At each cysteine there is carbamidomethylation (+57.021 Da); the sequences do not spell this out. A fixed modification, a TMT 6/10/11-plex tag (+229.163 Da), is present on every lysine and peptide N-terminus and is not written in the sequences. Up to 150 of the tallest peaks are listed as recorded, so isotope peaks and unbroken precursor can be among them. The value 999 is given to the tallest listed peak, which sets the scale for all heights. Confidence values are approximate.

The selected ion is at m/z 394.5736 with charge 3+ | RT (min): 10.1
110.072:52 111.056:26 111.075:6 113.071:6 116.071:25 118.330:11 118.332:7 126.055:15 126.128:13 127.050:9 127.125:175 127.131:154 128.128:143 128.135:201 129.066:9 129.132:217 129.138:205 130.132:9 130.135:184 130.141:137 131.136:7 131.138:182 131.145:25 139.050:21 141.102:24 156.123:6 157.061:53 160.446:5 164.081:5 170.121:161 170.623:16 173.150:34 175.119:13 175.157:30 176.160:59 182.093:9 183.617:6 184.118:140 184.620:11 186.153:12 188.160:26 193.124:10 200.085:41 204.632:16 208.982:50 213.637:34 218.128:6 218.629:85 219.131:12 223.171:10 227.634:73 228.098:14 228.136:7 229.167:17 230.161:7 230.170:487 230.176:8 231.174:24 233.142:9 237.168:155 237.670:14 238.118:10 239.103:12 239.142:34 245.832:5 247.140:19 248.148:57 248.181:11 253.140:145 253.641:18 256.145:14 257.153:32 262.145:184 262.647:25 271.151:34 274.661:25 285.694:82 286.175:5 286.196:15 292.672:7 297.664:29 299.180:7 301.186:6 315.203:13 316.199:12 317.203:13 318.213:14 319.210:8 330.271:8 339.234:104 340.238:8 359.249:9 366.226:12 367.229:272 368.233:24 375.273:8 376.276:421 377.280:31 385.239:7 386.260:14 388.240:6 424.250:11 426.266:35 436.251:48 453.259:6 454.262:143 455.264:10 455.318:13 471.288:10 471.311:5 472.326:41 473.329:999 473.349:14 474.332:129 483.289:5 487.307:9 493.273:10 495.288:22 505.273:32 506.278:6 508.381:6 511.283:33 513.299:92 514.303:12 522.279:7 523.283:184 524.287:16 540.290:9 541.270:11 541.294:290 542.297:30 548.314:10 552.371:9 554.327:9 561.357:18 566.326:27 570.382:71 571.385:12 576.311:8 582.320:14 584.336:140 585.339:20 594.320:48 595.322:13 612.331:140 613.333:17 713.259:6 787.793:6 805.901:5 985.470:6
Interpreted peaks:
ion	m/z
y1	376.28
y2	473.33
y2(2+)	237.17
y3	570.38
y3(2+)	285.69
b1	367.23
b1(2+)	184.12
b2	454.26
b2(2+)	227.63
b3	541.29
b3(2+)	271.15
b4	612.33
y1-NH3	359.25
y2-H2O	455.32
y3-H2O	552.37
b2-H2O	436.25
b2-H2O(2+)	218.63
b3-H2O	523.28
b3-H2O(2+)	262.15
b4-H2O	594.32
b4-H2O(2+)	297.66
a1	339.23
a2	426.27
a3	513.30
a4	584.34
imm. H	110.07
whole tag	230.17
tag reporter	126.13
tag reporter	127.13
tag reporter	127.13
tag reporter	128.13
tag reporter	128.14
tag reporter	129.13
tag reporter	129.14
tag reporter	130.13
tag reporter	130.14
tag reporter	130.14
tag reporter	131.14
tag reporter	131.14
tag reporter	131.15
imm. H+i	111.08
b1(2+)+i	184.62
b2-H2O(2+)+i	219.13
b2(2+)+i	228.14
whole tag+i	231.17
y2(2+)+i	237.67
b3-H2O(2+)+i	262.65
y3(2+)+i	286.20
a1+i	340.24
b1+i	368.23
y1+i	377.28
b2+i	455.26
y2+i	474.33
a3+i	514.30
b3-H2O+i	524.29
b3+i	542.30
y3+i	571.39
a4+i	585.34
b4-H2O+i	595.32
b4+i	613.33
Possible peptides:
1. HSSAPPK (almost certain)
Calculated mass: 1180.6970 Da; Precursor mass error: +1.7 ppm; Share of listed intensity explained: 79%; Bonds covered: 6 of 6; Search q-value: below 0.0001; Order taken from the database: none

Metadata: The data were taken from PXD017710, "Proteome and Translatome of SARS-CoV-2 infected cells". The sample was sourced from Homo sapiens. Recorded for this sample: run type: fraction series; material: cells; fraction: 7. The sample was digested using trypsin. Instrument: Q Exactive HF (fragmentation by HCD).